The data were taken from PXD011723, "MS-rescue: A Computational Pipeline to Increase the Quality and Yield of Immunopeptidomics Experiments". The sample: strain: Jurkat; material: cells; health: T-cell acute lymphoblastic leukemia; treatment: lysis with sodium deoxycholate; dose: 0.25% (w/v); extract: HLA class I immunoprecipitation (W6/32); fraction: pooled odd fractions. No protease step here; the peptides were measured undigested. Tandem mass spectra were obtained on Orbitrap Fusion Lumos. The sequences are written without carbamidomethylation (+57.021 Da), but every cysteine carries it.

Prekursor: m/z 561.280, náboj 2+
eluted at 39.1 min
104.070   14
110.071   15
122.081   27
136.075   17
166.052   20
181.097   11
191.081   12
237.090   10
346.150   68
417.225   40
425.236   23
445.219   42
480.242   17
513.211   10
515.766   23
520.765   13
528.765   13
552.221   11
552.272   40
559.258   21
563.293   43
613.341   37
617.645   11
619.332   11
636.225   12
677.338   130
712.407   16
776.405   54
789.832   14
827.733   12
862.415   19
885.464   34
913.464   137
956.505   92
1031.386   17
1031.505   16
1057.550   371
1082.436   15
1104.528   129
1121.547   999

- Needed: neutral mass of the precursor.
  1120.545 Da = 2 × (m/z − 1.00728).

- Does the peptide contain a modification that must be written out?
  Yes. Reportable: cyclisation to pyroglutamate on the N-terminus and oxidation on M10.

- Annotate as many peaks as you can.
  - y1 +M[+15.9949], 166.052
- y2 +A, 237.090
- y5 +GRL, 563.293
- y6 +N, 677.338
- y7 +V, 776.405
- y8 +H, 913.464
- b3 +[-17.0265]-QPH, 346.150
- b4 +V, 445.219
- b5 +N, 559.258
- b8 +GRL, 885.464
- b9 +A, 956.505
- y6-CH4SO, 613.341
- y7-CH4SO, 712.407
- b2-H2O, 191.081
- a2, 181.097
- a4, 417.225
- precursor-H2O^2, 552.272
- precursor, 1121.547
- immonium H, 110.071

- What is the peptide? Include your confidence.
  [-17.0265]-QPHVNGRLAM[+15.9949]
Conf.: 0.99

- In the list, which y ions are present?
  y1, y2, y5, y6, y7 and y8.

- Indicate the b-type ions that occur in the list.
  b3, b4, b5, b8 and b9.